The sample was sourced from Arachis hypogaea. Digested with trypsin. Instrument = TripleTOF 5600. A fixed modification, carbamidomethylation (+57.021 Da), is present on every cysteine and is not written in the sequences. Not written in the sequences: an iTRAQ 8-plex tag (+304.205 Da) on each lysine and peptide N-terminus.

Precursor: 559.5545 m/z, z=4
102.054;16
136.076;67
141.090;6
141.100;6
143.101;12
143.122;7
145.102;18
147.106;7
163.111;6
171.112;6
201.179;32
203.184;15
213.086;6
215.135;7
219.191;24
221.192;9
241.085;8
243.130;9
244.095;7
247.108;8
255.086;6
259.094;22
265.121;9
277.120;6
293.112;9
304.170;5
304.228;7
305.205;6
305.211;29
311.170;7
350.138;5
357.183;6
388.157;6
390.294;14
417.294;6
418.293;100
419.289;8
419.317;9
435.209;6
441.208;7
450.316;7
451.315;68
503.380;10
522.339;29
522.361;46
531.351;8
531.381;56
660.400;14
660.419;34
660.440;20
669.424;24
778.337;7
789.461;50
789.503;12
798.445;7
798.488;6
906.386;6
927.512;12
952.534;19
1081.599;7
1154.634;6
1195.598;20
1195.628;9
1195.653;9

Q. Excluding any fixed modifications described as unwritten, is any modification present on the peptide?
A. Modifications to report: none.

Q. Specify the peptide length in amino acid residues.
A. The peptide is 14 residues long.

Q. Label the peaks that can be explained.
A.
y1 451.315
y2 522.361
y3 669.424
y5 927.512
y8 1154.634
b1 418.293
b2 531.381
b3 660.419
b4 789.461
b5 952.534
b8 1195.628
a1 390.294
a2 503.380
internal GL 171.112
internal EGG 244.095
internal EE 259.094
internal EF 277.120
internal EY 293.112
E immonium 102.054
Y immonium 136.076
intact tag 305.211

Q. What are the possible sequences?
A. LIEEYEGGLEEFAK 0.99